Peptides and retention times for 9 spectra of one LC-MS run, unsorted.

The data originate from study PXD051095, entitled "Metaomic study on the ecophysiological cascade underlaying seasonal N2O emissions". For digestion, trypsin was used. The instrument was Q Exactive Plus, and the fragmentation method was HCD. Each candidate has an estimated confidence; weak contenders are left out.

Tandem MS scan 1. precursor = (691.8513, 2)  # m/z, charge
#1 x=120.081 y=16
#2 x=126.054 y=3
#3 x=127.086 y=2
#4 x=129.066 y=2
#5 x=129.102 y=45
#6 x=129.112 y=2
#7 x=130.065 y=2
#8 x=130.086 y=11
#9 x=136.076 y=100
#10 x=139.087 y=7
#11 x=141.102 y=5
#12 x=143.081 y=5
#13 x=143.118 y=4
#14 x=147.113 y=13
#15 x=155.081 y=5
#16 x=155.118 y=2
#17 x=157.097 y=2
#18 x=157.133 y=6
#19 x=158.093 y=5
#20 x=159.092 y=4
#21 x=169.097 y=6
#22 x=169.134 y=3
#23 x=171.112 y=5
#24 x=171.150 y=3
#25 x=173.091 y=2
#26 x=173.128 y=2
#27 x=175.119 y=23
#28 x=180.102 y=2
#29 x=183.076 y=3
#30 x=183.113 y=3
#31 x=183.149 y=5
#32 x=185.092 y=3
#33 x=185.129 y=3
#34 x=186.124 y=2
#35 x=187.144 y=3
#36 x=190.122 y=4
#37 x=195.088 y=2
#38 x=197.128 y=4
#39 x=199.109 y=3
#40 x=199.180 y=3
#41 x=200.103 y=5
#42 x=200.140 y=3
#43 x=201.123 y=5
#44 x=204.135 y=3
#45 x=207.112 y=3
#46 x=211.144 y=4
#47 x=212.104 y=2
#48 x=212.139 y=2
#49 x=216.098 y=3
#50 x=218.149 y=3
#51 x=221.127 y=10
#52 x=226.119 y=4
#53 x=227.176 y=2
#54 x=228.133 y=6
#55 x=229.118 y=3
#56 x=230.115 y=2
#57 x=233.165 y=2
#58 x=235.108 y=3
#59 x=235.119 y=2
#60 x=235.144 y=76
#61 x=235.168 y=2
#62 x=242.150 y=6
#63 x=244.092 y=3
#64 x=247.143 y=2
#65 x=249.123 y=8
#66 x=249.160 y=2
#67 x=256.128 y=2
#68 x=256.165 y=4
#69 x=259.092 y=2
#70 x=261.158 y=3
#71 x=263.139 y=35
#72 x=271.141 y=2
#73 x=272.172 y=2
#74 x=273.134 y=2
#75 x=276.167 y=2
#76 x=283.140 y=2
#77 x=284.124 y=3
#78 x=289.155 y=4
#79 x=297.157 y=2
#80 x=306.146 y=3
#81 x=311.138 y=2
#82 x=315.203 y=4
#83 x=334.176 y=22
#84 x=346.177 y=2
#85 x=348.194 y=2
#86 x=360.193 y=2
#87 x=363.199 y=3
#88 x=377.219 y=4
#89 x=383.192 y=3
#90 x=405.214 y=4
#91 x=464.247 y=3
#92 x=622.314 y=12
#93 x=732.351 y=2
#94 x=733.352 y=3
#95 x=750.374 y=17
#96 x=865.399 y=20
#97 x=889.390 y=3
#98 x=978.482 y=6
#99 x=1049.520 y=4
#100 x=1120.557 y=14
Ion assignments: 175.119 (y1) | 276.167 (y2) | 363.199 (y3) | 464.247 (y4) | 622.314 (y6) | 750.374 (y7) | 865.399 (y8) | 978.482 (y9) | 1049.520 (y10) | 1120.557 (y11) | 263.139 (b2) | 334.176 (b3) | 405.214 (b4) | 158.093 (y1-NH3) | 346.177 (y3-NH3) | 733.352 (y7-NH3) | 235.144 (a2) | 377.219 (a4) | 143.081 (internal-AA) | 143.118 (internal-VA-CO) | 157.133 (internal-AI-CO) | 171.112 (internal-VA) | 185.129 (internal-AI) | 201.123 (internal-ID-CO) | 216.098 (internal-DQ-CO) | 229.118 (internal-ID) | 242.150 (internal-VAA) | 244.092 (internal-DQ) | 256.165 (internal-AAI) | 129.112 (imm. R) | 136.076 (imm. Y)
Top candidate: YVAAIDQGTTSTR [0.99]
RT: 29.3 min

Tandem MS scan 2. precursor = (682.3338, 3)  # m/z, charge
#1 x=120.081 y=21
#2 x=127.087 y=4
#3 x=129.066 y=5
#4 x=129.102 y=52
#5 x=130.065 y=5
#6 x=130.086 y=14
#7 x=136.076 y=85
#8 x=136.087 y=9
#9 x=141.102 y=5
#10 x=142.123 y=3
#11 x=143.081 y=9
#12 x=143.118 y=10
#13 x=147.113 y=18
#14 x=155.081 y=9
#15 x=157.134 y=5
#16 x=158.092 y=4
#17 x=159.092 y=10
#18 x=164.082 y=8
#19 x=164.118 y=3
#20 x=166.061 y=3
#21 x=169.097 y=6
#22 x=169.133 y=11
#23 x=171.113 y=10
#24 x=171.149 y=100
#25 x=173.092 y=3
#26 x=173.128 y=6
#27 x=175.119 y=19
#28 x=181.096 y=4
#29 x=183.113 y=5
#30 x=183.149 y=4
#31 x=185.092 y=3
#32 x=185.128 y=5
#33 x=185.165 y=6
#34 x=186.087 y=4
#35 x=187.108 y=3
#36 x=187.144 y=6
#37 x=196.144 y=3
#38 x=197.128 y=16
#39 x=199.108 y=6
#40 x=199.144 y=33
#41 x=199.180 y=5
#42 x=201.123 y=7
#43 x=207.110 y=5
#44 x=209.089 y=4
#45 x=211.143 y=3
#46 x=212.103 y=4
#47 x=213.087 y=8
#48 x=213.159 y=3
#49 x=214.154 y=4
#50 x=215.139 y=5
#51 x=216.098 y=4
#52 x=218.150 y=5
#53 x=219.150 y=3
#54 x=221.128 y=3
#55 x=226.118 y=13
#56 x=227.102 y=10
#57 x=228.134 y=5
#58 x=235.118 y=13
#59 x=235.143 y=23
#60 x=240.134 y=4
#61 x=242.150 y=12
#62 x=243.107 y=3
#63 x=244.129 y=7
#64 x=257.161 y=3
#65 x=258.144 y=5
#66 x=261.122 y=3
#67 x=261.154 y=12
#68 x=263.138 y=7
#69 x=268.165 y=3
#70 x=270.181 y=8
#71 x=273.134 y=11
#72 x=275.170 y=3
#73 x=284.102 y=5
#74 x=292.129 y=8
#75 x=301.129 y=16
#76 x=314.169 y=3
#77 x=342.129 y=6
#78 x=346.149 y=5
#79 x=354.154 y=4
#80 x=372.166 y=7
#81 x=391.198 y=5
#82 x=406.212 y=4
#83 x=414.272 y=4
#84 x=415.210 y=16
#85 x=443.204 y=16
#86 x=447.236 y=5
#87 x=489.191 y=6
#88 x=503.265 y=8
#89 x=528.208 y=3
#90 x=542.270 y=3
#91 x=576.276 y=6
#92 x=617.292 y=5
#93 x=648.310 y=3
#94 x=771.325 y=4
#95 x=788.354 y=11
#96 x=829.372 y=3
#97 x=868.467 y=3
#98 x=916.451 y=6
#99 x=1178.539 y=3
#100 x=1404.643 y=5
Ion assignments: 147.113 (y1) | 261.154 (y2) | 447.236 (y3) | 576.276 (y4) | 788.354 (y6) | 916.451 (y7) | 1178.539 (y9) | 1404.643 (y11) | 199.144 (b2) | 270.181 (b3) | 129.102 (y1-H2O) | 130.086 (y1-NH3) | 244.129 (y2-NH3) | 771.325 (y6-NH3) | 171.149 (a2) | 242.150 (internal-VAA) | 342.129 (internal-PDE) | 372.166 (internal-AYH) | 391.198 (internal-FDK) | 443.204 (internal-AAYH) | 528.208 (internal-PDEW) | 617.292 (internal-PEFDK) | 120.081 (imm. F) | 136.076 (imm. Y) | 159.092 (imm. W)
Top candidate: VVAAYHPEFDKPDEWNK [0.99]
RT: 52.4 min

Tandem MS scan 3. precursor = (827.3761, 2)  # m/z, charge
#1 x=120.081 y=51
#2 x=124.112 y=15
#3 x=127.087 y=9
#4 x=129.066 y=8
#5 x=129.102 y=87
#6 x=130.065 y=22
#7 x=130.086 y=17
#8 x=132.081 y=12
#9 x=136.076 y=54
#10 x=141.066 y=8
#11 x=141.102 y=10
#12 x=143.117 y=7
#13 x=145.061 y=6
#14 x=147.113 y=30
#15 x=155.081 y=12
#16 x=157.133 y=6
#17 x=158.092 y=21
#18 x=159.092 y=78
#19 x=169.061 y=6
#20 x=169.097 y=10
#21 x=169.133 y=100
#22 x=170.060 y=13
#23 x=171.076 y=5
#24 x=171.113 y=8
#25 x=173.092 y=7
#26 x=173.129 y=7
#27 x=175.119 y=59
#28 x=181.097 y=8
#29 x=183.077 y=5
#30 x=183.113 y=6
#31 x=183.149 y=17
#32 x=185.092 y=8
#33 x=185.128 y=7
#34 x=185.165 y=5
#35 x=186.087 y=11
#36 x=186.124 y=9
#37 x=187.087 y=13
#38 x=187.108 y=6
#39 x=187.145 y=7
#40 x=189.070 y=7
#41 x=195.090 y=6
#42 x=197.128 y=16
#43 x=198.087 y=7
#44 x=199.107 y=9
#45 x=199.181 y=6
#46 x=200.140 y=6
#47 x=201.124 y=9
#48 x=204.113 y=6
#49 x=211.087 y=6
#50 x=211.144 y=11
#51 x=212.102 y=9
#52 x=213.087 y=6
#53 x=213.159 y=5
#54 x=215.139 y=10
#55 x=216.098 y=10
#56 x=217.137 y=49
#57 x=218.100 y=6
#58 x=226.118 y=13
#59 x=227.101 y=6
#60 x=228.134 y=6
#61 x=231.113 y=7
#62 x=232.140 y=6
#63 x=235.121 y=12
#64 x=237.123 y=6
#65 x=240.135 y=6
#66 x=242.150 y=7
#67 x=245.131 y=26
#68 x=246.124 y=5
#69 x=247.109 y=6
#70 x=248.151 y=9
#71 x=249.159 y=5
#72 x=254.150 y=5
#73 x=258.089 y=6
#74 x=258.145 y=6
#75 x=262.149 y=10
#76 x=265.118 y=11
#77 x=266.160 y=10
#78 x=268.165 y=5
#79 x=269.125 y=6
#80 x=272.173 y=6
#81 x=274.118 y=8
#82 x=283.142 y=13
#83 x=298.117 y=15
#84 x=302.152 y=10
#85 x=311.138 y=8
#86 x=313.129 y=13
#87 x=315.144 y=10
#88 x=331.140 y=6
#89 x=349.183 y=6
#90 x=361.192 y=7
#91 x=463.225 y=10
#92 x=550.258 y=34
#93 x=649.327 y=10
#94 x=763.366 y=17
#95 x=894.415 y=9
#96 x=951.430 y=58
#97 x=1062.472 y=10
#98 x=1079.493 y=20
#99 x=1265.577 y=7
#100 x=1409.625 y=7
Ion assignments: 175.119 (y1) | 262.149 (y2) | 349.183 (y3) | 463.225 (y4) | 550.258 (y5) | 649.327 (y6) | 763.366 (y7) | 894.415 (y8) | 951.430 (y9) | 1079.493 (y10) | 1265.577 (y11) | 1409.625 (y13) | 245.131 (b2) | 302.152 (b3) | 158.092 (y1-NH3) | 1062.472 (y10-NH3) | 217.137 (a2) | 313.129 (internal-GSW-H2O) | 331.140 (internal-GSW) | 159.092 (imm. W)
Top candidate: LMGSWQGMNVSNSSR [0.99]
RT: 57.9 min

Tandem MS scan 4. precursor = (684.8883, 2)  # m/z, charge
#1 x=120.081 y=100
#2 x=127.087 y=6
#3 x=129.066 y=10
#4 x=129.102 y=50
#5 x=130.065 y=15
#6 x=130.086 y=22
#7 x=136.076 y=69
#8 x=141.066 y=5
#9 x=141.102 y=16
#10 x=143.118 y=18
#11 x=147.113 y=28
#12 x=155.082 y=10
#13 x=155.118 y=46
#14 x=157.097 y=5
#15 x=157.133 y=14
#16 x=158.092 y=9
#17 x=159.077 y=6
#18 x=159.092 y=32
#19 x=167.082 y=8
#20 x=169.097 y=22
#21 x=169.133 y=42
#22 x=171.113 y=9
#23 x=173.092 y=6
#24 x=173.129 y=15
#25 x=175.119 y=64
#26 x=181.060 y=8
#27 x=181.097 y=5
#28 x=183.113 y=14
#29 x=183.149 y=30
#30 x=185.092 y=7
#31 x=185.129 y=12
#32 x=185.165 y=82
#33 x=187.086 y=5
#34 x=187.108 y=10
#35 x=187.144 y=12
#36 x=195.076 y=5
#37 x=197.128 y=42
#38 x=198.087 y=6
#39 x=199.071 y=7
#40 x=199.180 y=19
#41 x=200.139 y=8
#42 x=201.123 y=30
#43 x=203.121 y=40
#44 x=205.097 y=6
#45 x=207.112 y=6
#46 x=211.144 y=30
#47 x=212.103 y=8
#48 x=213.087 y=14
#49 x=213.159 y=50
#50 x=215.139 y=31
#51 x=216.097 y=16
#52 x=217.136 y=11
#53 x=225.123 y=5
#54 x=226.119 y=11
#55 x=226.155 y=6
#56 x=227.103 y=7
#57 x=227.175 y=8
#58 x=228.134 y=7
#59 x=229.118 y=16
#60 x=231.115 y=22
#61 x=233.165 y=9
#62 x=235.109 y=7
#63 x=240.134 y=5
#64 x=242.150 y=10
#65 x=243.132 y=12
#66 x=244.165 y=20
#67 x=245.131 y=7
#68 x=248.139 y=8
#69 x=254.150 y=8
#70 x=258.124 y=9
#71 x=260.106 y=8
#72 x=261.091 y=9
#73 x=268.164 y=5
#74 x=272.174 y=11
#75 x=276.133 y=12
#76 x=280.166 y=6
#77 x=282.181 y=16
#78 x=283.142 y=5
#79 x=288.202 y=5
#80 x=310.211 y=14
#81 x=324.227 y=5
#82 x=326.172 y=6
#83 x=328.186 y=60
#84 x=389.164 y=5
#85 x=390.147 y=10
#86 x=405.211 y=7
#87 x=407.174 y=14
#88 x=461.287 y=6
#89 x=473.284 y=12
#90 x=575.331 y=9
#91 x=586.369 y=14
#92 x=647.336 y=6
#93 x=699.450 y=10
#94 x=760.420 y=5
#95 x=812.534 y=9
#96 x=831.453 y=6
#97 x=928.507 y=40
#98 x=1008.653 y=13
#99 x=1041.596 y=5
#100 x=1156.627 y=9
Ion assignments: 175.119 (y1) | 405.211 (y3) | 647.336 (y5) | 760.420 (y6) | 831.453 (y7) | 928.507 (y8) | 1041.596 (y9) | 1156.627 (y10) | 213.159 (b2) | 328.186 (b3) | 158.092 (y1-NH3) | 185.165 (a2) | 282.181 (internal-LPA) | 326.172 (internal-DLP)
Top candidate: VLDLPALLETER [0.99]
RT: 96.4 min

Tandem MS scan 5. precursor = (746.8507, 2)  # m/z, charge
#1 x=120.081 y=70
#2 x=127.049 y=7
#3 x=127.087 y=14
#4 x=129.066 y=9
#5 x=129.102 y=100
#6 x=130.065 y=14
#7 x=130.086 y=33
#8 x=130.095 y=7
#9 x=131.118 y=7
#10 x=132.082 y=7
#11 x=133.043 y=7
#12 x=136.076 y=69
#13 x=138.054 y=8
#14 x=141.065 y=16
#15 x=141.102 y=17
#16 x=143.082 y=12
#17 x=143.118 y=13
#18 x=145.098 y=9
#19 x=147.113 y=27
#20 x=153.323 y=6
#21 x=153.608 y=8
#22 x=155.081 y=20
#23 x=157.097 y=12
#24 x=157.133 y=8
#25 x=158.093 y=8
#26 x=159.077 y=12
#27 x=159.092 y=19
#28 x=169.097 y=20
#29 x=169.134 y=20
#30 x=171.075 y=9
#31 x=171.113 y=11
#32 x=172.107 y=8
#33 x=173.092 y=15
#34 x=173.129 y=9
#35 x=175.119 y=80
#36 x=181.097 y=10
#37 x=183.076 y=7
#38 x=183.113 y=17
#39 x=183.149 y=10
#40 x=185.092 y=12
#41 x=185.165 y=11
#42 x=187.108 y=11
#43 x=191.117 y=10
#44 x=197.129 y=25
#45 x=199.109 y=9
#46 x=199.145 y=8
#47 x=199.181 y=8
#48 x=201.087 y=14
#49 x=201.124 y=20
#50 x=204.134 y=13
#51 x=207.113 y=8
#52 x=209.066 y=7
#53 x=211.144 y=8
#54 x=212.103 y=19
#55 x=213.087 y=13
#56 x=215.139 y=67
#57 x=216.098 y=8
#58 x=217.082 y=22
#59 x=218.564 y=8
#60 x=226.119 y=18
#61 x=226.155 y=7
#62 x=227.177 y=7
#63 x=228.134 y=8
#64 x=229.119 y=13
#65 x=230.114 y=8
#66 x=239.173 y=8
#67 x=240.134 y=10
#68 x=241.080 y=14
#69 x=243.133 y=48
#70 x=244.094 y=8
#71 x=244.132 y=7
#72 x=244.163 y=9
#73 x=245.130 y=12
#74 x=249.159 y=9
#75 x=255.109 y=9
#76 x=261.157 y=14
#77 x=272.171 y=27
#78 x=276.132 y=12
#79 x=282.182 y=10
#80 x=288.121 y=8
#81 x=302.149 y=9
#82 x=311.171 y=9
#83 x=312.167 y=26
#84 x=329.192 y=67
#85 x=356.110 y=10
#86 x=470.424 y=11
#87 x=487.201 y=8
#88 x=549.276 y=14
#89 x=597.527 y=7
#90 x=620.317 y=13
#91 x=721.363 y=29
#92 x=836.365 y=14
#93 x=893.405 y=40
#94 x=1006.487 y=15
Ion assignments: 175.119 (y1) | 329.192 (y3) | 549.276 (y5) | 620.317 (y6) | 721.363 (y7) | 893.405 (y9) | 1006.487 (y10) | 243.133 (b2) | 487.201 (b4) | 158.093 (y1-NH3) | 312.167 (y3-NH3) | 215.139 (a2) | 212.103 (internal-TAG-H2O) | 230.114 (internal-TAG) | 288.121 (internal-DTA) | 136.076 (imm. Y)
Top candidate: IEEDLGDTAGYPGR [0.99]
RT: 50.4 min

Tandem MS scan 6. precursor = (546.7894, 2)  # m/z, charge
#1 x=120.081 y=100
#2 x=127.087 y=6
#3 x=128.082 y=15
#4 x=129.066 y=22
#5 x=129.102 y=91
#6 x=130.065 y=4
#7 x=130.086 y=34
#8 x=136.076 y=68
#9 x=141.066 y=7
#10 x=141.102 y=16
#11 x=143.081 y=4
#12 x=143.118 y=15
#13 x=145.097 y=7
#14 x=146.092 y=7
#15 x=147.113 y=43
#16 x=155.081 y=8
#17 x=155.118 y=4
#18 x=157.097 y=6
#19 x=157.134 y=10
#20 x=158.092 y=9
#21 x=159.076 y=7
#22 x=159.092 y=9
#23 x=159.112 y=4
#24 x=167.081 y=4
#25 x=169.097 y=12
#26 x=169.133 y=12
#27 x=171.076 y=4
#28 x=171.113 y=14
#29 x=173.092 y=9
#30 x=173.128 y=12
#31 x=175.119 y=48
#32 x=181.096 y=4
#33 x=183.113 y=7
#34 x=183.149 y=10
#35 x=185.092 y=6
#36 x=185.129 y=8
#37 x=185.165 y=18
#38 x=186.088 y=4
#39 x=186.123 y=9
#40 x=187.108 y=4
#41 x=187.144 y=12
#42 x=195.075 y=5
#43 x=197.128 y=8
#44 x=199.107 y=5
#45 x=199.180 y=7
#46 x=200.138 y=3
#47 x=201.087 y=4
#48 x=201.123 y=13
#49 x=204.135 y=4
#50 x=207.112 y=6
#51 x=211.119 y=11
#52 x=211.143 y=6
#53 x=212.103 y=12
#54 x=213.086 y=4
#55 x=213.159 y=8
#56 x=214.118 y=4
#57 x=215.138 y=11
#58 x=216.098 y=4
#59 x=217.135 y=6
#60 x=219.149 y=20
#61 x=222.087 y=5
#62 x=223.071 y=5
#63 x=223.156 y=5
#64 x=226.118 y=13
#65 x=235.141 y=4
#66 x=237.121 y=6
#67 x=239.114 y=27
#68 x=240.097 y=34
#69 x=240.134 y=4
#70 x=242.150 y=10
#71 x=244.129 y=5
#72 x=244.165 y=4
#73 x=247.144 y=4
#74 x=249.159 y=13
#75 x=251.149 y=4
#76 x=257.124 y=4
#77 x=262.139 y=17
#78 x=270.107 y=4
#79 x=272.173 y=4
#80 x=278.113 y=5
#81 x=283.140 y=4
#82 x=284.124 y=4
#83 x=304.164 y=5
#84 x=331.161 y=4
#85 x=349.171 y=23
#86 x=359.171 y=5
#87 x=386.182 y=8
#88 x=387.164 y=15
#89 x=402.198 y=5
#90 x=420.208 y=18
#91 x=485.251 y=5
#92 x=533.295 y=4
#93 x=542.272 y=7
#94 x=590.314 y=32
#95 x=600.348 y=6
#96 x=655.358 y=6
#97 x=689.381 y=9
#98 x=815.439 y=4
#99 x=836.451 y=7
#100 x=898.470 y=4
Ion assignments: 147.113 (y1) | 262.139 (y2) | 349.171 (y3) | 420.208 (y4) | 533.295 (y5) | 590.314 (y6) | 689.381 (y7) | 836.451 (y8) | 257.124 (b2) | 129.102 (y1-H2O) | 130.086 (y1-NH3) | 244.129 (y2-H2O) | 331.161 (y3-H2O) | 402.198 (y4-H2O) | 239.114 (b2-H2O) | 240.097 (b2-NH3) | 386.182 (b3-H2O) | 387.164 (b3-NH3) | 485.251 (b4-H2O) | 542.272 (b5-H2O) | 655.358 (b6-H2O) | 242.150 (internal-GLA) | 304.164 (internal-FVG) | 120.081 (imm. F)
Top candidate: QQFVGLASDK [0.99]
RT: 30.8 min

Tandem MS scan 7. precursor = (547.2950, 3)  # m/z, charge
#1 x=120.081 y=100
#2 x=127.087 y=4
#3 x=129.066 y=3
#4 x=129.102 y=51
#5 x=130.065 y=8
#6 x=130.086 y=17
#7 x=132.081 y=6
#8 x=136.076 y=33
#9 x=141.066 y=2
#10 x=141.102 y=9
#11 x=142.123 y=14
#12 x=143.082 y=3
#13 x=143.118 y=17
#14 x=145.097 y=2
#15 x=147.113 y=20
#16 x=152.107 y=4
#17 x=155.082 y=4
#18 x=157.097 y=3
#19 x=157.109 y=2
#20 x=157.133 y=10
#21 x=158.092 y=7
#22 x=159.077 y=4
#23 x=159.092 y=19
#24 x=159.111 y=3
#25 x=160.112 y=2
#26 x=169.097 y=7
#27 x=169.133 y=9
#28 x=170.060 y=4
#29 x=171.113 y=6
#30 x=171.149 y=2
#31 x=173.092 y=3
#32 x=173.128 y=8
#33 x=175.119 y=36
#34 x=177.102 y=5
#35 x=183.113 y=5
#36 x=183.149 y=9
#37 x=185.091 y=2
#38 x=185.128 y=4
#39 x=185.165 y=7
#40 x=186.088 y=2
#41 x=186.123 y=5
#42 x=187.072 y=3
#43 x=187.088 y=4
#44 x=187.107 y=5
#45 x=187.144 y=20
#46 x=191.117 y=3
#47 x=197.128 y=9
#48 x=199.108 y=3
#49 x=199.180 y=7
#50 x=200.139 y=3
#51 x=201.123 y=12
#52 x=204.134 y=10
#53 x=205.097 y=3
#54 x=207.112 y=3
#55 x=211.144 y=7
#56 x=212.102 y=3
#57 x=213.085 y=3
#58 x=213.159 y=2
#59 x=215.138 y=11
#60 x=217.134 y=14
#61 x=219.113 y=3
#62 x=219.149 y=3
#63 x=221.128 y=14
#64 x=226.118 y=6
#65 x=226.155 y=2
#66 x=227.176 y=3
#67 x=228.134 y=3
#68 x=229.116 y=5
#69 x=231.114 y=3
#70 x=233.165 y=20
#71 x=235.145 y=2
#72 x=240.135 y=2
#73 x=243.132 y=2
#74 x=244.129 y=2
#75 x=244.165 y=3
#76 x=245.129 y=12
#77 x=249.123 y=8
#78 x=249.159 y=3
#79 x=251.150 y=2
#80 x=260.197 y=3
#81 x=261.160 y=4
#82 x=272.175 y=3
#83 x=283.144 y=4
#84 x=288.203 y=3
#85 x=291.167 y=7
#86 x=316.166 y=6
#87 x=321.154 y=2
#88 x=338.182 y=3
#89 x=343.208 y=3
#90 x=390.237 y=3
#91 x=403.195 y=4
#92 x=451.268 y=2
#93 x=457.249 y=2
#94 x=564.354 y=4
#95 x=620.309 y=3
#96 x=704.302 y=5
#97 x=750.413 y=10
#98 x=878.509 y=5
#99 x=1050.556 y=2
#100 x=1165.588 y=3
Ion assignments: 175.119 (y1) | 338.182 (y2) | 451.268 (y3) | 564.354 (y4) | 750.413 (y6) | 878.509 (y7) | 1050.556 (y9) | 1165.588 (y10) | 215.138 (b2) | 157.109 (y1-H2O) | 158.092 (y1-NH3) | 321.154 (y2-NH3) | 197.128 (b2-H2O) | 187.144 (a2) | 390.237 (internal-LLY) | 120.081 (imm. F) | 136.076 (imm. Y)
Top candidate: ITFIDGDKGELLYR [0.99]
RT: 70.8 min

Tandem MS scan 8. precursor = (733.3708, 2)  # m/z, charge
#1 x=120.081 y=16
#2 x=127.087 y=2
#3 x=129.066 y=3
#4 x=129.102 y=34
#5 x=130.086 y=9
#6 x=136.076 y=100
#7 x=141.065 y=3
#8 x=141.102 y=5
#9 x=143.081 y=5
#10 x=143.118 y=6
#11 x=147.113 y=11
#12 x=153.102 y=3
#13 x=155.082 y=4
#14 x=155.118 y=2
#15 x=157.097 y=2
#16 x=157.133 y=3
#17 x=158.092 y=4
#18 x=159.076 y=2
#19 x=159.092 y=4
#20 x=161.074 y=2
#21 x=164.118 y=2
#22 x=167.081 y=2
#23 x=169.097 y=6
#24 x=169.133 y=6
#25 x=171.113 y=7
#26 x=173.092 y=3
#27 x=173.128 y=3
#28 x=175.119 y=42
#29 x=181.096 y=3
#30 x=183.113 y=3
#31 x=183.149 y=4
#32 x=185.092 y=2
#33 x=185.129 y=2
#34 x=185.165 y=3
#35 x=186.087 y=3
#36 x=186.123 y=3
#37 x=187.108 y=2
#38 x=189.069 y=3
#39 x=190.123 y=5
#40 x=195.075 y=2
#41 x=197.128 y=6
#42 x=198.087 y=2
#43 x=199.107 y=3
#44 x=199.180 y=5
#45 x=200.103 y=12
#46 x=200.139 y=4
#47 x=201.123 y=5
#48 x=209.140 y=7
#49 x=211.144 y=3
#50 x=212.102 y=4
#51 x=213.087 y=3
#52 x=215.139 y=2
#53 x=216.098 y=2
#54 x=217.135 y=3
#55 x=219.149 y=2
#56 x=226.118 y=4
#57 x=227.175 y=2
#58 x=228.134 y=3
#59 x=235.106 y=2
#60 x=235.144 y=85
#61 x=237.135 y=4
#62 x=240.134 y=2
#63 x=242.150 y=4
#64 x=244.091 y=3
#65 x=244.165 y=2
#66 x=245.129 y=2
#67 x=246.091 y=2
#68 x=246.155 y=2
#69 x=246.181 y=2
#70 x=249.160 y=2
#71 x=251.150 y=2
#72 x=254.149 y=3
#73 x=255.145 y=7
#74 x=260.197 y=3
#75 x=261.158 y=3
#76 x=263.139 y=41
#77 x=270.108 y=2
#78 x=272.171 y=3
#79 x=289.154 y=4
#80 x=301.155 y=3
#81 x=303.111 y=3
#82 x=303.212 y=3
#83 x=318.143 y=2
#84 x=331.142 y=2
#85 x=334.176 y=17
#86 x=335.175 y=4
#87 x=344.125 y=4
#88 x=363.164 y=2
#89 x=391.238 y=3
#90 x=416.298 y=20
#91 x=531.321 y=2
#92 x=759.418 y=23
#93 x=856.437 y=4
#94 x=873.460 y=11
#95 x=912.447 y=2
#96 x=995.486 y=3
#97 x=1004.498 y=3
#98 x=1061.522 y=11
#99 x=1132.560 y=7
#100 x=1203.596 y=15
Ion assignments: 175.119 (y1) | 303.212 (y2) | 416.298 (y3) | 531.321 (y4) | 759.418 (y6) | 873.460 (y7) | 1004.498 (y8) | 1061.522 (y9) | 1132.560 (y10) | 1203.596 (y11) | 263.139 (b2) | 334.176 (b3) | 158.092 (y1-NH3) | 856.437 (y7-NH3) | 245.129 (b2-H2O) | 235.144 (a2) | 129.066 (internal-AG) | 143.081 (internal-AA) | 143.118 (internal-VA-CO) | 161.074 (internal-GM-CO) | 171.113 (internal-VA) | 189.069 (internal-GM) | 200.103 (internal-AAG) | 212.102 (internal-NP) | 242.150 (internal-VAA) | 246.091 (internal-MN) | 303.111 (internal-GMN) | 331.142 (internal-AAGM) | 344.125 (internal-PMD) | 136.076 (imm. Y)
Top candidate: YVAAGMNPMDLKR [0.99]
RT: 46.7 min

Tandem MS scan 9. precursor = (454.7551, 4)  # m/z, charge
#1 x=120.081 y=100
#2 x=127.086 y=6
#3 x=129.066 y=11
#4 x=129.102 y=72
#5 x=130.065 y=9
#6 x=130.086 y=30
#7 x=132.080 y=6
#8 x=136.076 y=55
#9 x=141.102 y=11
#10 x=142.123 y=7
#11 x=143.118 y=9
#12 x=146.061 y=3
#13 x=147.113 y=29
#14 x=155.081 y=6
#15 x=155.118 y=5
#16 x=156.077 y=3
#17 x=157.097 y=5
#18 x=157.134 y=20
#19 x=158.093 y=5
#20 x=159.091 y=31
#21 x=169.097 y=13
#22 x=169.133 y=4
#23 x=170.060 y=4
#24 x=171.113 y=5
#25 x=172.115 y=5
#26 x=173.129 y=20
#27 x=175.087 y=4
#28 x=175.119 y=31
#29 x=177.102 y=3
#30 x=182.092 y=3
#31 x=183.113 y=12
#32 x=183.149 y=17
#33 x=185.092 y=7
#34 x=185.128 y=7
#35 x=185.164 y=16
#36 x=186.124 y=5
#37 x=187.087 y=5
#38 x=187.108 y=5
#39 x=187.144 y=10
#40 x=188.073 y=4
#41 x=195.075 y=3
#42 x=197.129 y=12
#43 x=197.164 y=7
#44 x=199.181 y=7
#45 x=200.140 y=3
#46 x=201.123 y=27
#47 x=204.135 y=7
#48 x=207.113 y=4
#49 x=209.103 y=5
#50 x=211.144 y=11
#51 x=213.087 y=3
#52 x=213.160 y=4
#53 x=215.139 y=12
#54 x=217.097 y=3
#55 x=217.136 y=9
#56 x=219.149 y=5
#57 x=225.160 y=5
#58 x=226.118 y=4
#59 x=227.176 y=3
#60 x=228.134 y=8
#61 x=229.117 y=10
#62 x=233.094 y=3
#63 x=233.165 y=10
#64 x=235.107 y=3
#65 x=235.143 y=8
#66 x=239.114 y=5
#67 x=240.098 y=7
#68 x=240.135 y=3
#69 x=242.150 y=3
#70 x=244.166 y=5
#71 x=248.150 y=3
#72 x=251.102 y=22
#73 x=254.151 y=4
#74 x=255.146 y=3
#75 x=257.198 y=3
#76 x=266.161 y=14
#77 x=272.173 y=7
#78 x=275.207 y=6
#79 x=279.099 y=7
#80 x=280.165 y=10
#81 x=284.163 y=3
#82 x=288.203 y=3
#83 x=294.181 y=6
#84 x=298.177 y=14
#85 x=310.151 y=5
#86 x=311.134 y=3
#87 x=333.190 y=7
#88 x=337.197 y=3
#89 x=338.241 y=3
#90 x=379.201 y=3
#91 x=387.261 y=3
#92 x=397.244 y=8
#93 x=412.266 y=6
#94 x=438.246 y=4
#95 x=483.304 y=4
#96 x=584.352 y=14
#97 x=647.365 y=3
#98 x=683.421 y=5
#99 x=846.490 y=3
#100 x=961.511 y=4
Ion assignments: 147.113 (y1) | 275.207 (y2) | 412.266 (y3) | 483.304 (y4) | 584.352 (y5) | 683.421 (y6) | 846.490 (y7) | 961.511 (y8) | 215.139 (b2) | 129.102 (y1-H2O) | 130.086 (y1-NH3) | 257.198 (y2-H2O) | 197.129 (b2-H2O) | 298.177 (b3-H2O) | 397.244 (b4-H2O) | 187.144 (a2) | 310.151 (internal-TAH) | 337.197 (internal-AHK) | 438.246 (internal-TAHK) | 136.076 (imm. Y)
Top candidate: ITTVQQAIDYVTAHKK [0.99]
RT: 69.7 min